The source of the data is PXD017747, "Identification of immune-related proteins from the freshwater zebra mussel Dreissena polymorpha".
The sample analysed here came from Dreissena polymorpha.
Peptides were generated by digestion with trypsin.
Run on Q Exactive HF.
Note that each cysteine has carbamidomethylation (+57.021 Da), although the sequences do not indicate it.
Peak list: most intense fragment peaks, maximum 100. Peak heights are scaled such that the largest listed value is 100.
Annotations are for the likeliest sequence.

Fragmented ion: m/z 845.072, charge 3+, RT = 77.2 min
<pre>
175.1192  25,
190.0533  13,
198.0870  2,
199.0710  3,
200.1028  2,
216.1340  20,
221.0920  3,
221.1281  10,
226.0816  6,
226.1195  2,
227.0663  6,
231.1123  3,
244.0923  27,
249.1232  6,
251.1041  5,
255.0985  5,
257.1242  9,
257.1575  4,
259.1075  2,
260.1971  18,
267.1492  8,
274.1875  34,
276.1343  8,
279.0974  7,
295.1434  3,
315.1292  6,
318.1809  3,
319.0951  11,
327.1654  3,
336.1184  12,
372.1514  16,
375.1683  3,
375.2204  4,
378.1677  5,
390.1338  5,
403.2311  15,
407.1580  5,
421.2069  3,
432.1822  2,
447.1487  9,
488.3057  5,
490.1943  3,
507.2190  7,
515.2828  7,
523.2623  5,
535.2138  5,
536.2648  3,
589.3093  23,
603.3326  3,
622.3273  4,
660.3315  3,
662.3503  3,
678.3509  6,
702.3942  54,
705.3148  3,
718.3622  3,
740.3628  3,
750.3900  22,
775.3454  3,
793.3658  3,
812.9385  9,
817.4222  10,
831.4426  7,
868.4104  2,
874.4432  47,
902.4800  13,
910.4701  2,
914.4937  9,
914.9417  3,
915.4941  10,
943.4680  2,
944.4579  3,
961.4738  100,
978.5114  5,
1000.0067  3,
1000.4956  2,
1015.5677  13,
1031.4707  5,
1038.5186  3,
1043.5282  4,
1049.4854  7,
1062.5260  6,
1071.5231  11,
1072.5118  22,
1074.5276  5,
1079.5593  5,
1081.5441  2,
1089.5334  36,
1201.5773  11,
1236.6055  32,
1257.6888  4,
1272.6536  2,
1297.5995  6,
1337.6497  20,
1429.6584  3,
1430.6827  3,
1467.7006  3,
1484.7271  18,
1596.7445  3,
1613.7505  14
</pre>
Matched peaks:
| m/z | ion |
|---|---|
| 175.1192 | y1 |
| 274.1875 | y2 |
| 403.2311 | y3 |
| 589.3093 | y4 |
| 702.3942 | y5 |
| 817.4222 | y6 |
| 874.4432 | y7 |
| 961.4738 | y8 |
| 1089.5334 | y9 |
| 1236.6055 | y10 |
| 1337.6497 | y11 |
| 1484.7271 | y12 |
| 1613.7505 | y13 |
| 914.9417 | y15++ |
| 1000.0067 | y17++ |
| 1081.5441 | y18++ |
| 257.1242 | b3 |
| 372.1514 | b4 |
| 535.2138 | b5 |
| 705.3148 | b7 |
| 1049.4854 | b10 |
| 1297.5995 | b12 |
| 257.1575 | y2-NH3 |
| 943.4680 | y8-H2O |
| 944.4579 | y8-NH3 |
| 1071.5231 | y9-H2O |
| 1072.5118 | y9-NH3 |
| 536.2648 | y9-H2O++ |
| 660.3315 | y11-H2O++ |
| 1467.7006 | y12-NH3 |
| 1596.7445 | y13-NH3 |
| 1031.4707 | b10-H2O |
| 507.2190 | a5 |
| 200.1028 | internal AQ |
| 216.1340 | internal SK |
| 221.0920 | internal YG |
| 221.1281 | internal FT-CO |
| 231.1123 | internal FT-H2O |
| 244.0923 | internal QD |
| 249.1232 | internal FT |
| 251.1041 | internal DY-CO |
| 276.1343 | internal FQ |
| 279.0974 | internal DY |
| 315.1292 | internal AQD |
| 336.1184 | internal DYG |
| 378.1677 | internal EFT |
| 407.1580 | internal QDY |
| 421.2069 | internal YGLS |
Best candidate: GAQDYGLSKEFTFQSGDLWEVR (99%)
Mods: none; Intensity explained: 69%; Bond coverage: 17 of 21; Protein match: Calponin-homology (CH) domain-containing protein (DPMN_010357, A0A9D4S1G5); Location: 107-128; Taxon: Dreissena polymorpha; Neutral mass: 2532.194 Da